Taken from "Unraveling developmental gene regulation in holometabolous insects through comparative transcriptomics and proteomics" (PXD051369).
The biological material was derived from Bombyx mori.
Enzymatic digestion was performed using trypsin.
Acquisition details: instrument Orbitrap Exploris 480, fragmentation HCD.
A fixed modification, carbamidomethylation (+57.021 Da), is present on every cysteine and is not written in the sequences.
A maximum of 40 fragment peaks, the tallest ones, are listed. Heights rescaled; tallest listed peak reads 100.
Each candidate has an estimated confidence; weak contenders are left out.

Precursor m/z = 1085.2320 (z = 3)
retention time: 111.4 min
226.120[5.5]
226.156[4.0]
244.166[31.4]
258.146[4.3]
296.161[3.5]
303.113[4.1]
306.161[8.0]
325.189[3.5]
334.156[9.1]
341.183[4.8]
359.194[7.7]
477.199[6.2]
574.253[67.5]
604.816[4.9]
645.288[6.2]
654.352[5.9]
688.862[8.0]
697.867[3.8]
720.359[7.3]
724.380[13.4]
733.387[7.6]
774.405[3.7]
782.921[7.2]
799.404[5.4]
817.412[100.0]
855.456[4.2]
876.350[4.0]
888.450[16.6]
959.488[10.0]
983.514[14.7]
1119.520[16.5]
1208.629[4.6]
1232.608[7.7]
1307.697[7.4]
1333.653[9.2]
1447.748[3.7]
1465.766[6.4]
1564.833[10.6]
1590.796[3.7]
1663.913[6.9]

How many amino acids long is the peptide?
30 residues.

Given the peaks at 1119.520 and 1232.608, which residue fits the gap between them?
The separation is 113.088, consistent with leucine or isoleucine (L/I) at residue mass 113.084.

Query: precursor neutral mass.
Computed: 3252.674 Da. Method: (m/z − 1.00728) × 3.

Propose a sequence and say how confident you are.
WFLTVAHQPQVSAVVGSLTLCAAPPTYDPK
Confidence: firm

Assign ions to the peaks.
y7 (817.412); int(PPTYD) (574.253); y2 (244.166); y8 (888.450); y10 (1119.520); b8 (983.514); b13-H2O^2+ (724.380); b14 (1564.833); y9 (959.488); y12 (1333.653); b2 (334.156); b12-H2O^2+ (688.862); a2 (306.161); y11 (1232.608); y3 (359.194); b13^2+ (733.387); b11 (1307.697); y6 (720.359); b14^2+ (782.921); b15 (1663.913); b13 (1465.766); int(PTYD) (477.199); b11^2+ (654.352); int(QP) (226.120); y7-H2O (799.404); b10^2+ (604.816); y3-H2O (341.183); b10 (1208.629); int(VSA) (258.146); b7 (855.456); int(CAA) (303.113); y2-H2O (226.156); b12^2+ (697.867); y15 (1590.796); b14-NH3^2+ (774.405); b13-H2O (1447.748); int(PPT) (296.161); int(PQV) (325.189)

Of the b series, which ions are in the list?
b2, b7, b8, b10, b11, b12, b13, b14 and b15.

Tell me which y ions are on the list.
y2, y3, y6, y7, y8, y9, y10, y11, y12 and y15.

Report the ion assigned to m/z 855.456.
m/z 855.456 is due to b7, that is, the first 7 residues (WFLTVAH), charge 1+.

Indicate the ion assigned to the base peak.
Assignment for m/z 817.412: y7, i.e. the last 7 residues (PPTYDPK), charge 1+.